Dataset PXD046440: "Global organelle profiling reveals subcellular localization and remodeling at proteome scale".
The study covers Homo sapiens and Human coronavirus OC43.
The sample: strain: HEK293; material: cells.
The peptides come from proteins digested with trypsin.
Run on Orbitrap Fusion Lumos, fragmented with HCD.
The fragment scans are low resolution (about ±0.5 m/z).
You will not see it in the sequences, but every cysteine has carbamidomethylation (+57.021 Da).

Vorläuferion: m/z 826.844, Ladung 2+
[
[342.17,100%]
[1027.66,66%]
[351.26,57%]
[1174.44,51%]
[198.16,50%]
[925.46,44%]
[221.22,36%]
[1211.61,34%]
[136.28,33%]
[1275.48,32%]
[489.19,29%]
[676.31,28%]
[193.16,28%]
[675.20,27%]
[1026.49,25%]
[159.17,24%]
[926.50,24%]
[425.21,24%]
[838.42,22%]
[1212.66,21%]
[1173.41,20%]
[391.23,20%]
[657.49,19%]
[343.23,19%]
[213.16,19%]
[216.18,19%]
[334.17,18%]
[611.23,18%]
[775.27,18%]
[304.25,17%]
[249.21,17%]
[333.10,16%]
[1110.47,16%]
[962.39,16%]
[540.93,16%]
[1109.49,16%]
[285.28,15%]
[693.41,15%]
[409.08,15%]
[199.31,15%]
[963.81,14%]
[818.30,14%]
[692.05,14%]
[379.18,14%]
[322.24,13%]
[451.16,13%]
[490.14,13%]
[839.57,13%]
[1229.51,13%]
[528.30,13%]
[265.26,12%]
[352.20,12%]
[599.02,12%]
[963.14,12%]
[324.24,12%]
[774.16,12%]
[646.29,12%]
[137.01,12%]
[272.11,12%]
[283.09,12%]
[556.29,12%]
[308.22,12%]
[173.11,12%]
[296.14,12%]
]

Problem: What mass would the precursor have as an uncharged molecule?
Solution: Using (m/z − 1.00728) × 2, the mass is 1651.673 Da.

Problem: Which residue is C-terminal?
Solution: Tryptophan (W)

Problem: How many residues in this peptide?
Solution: Peptide length = 13 residues.

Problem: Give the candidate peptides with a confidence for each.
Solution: ASGYTFTSYWM(+15.99)HW (prob. 99%)

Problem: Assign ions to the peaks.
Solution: 136.28 -> immonium Y; 198.16 -> b3-H2O+; 216.18 -> b3+; 324.24 -> y2-H2O+; 342.17 -> y2+; 351.26 -> a4+; 379.18 -> b4+; 489.19 -> y3+; 675.20 -> y4+; 838.42 -> y5+; 839.57 -> y5+ isotope; 925.46 -> y6+; 926.50 -> y6+ isotope; 1026.49 -> y7+; 1173.41 -> y8+

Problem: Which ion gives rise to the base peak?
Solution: m/z 342.17 is assigned as y2+, that is, the last 2 residues (HW), charge 1+.

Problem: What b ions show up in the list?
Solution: b3 and b4.

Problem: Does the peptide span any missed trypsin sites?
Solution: Missed sites: 0.

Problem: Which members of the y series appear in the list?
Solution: y2, y3, y4, y5, y6, y7 and y8.